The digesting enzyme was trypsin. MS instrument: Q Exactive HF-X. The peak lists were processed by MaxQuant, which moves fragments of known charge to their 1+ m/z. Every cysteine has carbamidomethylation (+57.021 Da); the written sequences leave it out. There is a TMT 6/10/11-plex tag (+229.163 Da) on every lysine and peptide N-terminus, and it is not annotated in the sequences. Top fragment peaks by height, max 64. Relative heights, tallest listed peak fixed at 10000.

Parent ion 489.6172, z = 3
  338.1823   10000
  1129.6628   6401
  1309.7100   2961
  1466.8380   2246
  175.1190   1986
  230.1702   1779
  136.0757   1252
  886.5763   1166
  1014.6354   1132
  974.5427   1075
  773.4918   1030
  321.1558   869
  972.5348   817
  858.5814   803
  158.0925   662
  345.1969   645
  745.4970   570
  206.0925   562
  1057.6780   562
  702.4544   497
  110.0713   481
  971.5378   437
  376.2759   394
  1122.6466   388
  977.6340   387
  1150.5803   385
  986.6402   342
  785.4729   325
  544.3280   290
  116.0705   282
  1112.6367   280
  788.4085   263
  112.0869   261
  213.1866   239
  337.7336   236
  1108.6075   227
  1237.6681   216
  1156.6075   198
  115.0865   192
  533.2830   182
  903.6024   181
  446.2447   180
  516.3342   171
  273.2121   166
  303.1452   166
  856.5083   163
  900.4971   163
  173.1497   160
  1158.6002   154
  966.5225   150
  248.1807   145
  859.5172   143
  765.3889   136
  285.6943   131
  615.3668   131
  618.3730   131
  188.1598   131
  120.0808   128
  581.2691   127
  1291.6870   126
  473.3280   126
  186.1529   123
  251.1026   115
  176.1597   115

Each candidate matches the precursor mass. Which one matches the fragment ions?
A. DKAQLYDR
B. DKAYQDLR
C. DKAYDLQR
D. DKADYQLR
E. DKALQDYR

Chosen: E (DKALQDYR). Compare the matched b and y ions: 7 for A, 6 for B, 6 for C, 6 for D and 11 for E.

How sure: 99%
Ion assignments:
y1: 175.12
y2: 338.18
y4: 581.27
y6: 765.39
y7: 1122.65
b1: 345.20
b2: 702.45
b3: 773.49
b4: 886.58
b5: 1014.64
b6: 1129.66
y1-NH3: 158.09
y2-NH3: 321.16
b6-NH3: 1112.64
a3: 745.50
a4: 858.58
a5: 986.64
prec: 1466.84
immonium R-NH3: 112.09
immonium Y: 136.08
intact tag: 230.17